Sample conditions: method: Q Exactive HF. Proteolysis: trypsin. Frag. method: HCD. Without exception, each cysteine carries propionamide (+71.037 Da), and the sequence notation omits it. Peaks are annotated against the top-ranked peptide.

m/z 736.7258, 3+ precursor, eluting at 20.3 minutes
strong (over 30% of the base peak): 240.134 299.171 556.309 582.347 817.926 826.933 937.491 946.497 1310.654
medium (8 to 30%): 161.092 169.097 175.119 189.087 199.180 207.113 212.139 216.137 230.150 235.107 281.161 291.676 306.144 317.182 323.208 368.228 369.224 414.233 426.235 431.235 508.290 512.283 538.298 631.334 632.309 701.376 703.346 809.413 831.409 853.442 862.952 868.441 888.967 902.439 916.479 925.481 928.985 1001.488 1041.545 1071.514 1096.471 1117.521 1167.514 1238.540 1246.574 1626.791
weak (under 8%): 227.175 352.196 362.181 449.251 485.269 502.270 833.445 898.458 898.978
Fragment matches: 175.119 (y1 +R), 369.224 (y3 +PP), 582.347 (y5 +GR), 291.676 (y5^2), 826.933 (y16^2), 946.497 (y19^2 +PAA), 631.334 (y19^3), 189.087 (b2 +ST), 317.182 (b3 +K), 414.233 (b4 +P), 485.269 (b5 +A), 556.309 (b6 +A), 352.196 (y3-17), 833.445 (y8-18), 817.926 (y16-18^2), 853.442 (y17-18^2), 888.967 (y18-18^2), 937.491 (y19-18^2), 299.171 (b3-18), 538.298 (b6-18), 161.092 (a2), 169.097 (int(PA)), 212.139 (int(TK-18)), 230.150 (int(TK)), 240.134 (int(PAA)), 368.228 (int(KPAA))
Candidate sequences:
#1 STKPAAPPPRPGAEGPDGRPPR [0.90]
Mods: none
Theoretical neutral mass: 2207.1559 Da
Matched intensity: 58%
Bond coverage: 8 of 21
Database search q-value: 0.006
Protein: Plectin/eS10 N-terminal domain-containing protein (PANT1444_LOCUS13792, A0A7S0HMZ6)
Measured neutral mass: 2207.156 Da